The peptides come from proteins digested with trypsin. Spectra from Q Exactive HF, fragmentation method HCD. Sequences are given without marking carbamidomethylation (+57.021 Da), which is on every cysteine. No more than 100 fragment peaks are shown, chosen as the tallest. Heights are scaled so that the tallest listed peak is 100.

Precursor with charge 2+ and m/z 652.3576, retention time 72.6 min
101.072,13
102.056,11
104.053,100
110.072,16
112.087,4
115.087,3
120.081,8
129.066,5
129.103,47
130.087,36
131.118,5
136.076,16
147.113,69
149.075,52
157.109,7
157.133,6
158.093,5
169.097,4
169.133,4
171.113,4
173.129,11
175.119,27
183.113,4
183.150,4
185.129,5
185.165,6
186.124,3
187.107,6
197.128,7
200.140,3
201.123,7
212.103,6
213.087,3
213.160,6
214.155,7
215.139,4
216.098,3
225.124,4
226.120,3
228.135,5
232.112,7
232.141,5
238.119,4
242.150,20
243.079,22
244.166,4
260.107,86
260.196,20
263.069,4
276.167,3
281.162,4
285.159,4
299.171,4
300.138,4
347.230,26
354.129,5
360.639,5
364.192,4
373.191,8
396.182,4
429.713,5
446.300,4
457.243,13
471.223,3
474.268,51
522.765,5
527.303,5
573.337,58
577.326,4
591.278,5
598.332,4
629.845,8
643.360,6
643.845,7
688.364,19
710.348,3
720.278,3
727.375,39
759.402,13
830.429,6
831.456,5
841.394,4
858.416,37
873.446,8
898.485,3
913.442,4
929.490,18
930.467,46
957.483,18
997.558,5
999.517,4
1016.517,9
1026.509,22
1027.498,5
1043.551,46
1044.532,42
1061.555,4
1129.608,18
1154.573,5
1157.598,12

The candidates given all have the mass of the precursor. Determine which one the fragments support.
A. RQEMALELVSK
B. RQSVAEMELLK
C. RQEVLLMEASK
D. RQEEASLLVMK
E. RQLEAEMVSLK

RQLEAEMVSLK, candidate E. Matches among the b and y ions: 5 for A, 5 for B, 3 for C, 2 for D and 13 for E.

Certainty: near certain
Marked peaks:
ion	m/z
imm Q	101.072
imm E	102.056
imm M	104.053
imm R-NH3	112.087
y1-H2O+	129.103
y1-NH3+	130.087
y1+	147.113
y2+	260.196
y3+	347.230
b6++	364.192
b7++	429.713
y4+	446.300
b9++	522.765
b4+	527.303
b5+	598.332
parent-H2O++	643.360
parent-NH3++	643.845
y6-H2O+	688.364
b6-NH3+	710.348
b6+	727.375
y7-H2O+	759.402
b7-NH3+	841.394
b7+	858.416
a8+	929.490
b8+	957.483
b9-H2O+	1026.509
b9-NH3+	1027.498
y10-H2O+	1129.608
b10+	1157.598
Likely interfering peptide: MQLGNADVPTTR (2+), giving y1+ 175.119, b2+ 260.107, y2+ 276.167, b3+ 373.191, y4+ 474.268, y5+ 573.337, y8+ 873.446, y9+ 930.467, y10+ 1043.551